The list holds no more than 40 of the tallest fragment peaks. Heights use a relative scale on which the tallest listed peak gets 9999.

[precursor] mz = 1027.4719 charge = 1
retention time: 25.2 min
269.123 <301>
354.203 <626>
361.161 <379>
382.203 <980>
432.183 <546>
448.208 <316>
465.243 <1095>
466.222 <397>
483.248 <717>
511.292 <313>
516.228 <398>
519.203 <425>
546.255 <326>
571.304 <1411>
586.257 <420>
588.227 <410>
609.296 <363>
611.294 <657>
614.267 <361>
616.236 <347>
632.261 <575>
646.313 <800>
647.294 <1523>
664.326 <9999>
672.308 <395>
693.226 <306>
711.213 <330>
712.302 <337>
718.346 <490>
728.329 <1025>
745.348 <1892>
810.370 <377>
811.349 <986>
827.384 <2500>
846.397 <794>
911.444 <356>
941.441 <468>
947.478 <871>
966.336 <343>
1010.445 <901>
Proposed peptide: EAYPGNLTY
Match confidence: 0.99
Modifications: none
Explained intensity: 65%
Taxon: Homo sapiens
Peak labels:
664.326: y6
827.384: y7
632.261: b6
745.348: b7
846.397: b8
646.313: y6-H2O
647.294: y6-NH3
810.370: y7-NH3
614.267: b6-H2O
728.329: b7-NH3
1010.445: precursor-NH3
269.123: int(PGN)
382.203: int(PGNL)
432.183: int(YPGN)
483.248: int(PGNLT)

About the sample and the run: The sample under study is from Homo sapiens. Recorded for this sample: material: pleural effusion cells; clinical group: epithelioid malignant pleural mesothelioma; extract: HLA class I peptides (W6/32 immunoprecipitation). Protease: none. Tandem mass spectra were obtained on Bruker Daltonics timsTOF series.